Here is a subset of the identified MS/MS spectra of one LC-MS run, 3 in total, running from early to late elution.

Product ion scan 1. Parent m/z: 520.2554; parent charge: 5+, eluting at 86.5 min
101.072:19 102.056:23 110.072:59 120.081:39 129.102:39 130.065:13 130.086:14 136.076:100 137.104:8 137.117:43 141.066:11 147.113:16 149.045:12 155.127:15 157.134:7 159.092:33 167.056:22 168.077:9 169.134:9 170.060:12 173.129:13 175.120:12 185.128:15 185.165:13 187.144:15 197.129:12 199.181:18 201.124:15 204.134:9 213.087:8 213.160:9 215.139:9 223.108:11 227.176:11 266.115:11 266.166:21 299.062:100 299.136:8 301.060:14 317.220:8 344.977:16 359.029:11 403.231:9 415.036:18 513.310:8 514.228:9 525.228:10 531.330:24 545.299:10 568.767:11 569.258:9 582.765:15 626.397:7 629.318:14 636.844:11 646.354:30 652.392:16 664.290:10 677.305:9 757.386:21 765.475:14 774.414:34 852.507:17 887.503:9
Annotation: {"y1 +K": 147.11, "y4 +LRD": 531.33, "y4++": 266.17, "y5 +D": 646.35, "y6 +Q": 774.41, "y7 +I": 887.50, "y9++ +TT": 545.30, "y1-H2O": 129.10, "y1-NH3": 130.09, "y4-H2O": 513.31, "y5-NH3": 629.32, "y6-NH3": 757.39, "b2-H2O": 168.08, "b3-NH3": 266.12, "b10-H2O++": 514.23, "b11-H2O++": 582.77, "b12-H2O++": 664.29, "a1": 101.07, "H immonium": 110.07, "Y immonium": 136.08}
Likeliest peptide: QGPGPSRDYSHYYTTIQDLRDK
Est. probability: 0.90
Monoisotopic mass: 2596.2306 Da
Intensity explained: 40%
Source protein: Keratin, type I cytoskeletal 19 (KRT19, P08727)
Position in protein: 119-140

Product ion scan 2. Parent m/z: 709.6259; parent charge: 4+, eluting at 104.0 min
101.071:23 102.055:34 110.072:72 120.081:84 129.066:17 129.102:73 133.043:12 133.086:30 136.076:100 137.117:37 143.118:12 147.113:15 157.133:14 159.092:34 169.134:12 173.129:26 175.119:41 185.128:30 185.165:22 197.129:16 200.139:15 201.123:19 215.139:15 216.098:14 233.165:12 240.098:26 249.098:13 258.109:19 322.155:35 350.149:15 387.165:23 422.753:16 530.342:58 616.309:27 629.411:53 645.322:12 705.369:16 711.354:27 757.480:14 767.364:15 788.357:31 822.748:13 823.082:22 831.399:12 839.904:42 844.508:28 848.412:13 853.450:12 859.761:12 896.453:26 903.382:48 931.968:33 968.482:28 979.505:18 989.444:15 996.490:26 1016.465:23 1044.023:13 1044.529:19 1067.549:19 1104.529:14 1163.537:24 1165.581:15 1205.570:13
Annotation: {"y1 +R": 175.12, "y4 +NKL": 530.34, "y5 +V": 629.41, "y7 +SQ": 844.51, "y7++": 422.75, "y17++": 979.51, "y18++ +E": 1044.02, "y21+++ +HEL": 822.75, "b14++": 839.90, "b15++ +I": 896.45, "b16++ +A": 931.97, "b17++ +E": 996.49, "y3-NH3++": 200.14, "b14-NH3++": 831.40, "parent-NH3++++": 705.37, "Q immonium": 101.07, "E immonium": 102.06, "H immonium": 110.07, "y21+++ isotope": 823.08, "y18++ isotope": 1044.53}
Likeliest peptide: KLQHELEEAEERADIAESQVNKLR
Est. probability: 0.90
Monoisotopic mass: 2834.4522 Da
Intensity explained: 35%

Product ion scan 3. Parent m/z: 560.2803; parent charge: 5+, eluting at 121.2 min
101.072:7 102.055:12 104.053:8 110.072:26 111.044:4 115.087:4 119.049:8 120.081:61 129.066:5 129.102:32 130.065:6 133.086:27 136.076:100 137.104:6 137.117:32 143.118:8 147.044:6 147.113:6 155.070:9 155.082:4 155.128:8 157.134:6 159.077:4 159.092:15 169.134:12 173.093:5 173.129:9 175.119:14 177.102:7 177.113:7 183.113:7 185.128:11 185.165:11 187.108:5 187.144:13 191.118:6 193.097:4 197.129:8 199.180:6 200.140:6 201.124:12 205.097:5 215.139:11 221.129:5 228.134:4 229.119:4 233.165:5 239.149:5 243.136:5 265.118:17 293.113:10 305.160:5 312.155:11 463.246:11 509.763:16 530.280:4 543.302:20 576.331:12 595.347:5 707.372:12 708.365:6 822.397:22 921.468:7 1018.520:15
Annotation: {"y1 +R": 175.12, "y3 +C[Carbamidomethyl]K": 463.25, "y4 +L": 576.33, "y5 +M": 707.37, "y6 +D": 822.40, "y7 +V": 921.47, "y8 +P": 1018.52, "y8++": 509.76, "b2 +YE": 293.11, "a2": 265.12, "int. PVD": 312.16, "E immonium": 102.06, "M immonium": 104.05, "Y immonium": 136.08, "W immonium": 159.09}
Likeliest peptide: YEAANWKYKYGYEIPVDMLC[Carbamidomethyl]KR
Est. probability: 0.90
Monoisotopic mass: 2796.3404 Da
Intensity explained: 37%
Source protein: Proteasome subunit alpha type-6 (PSMA6, P60900)
Position in protein: 96-117

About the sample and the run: Origin (species): Homo sapiens. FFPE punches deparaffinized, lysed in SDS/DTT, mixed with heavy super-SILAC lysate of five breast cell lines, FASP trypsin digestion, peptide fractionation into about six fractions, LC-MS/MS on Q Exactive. Conditions of this sample: material: breast tumour tissue (FFPE) spiked with super-SILAC mix. Enzymatic digestion was performed using trypsin. Fragmentation: HCD.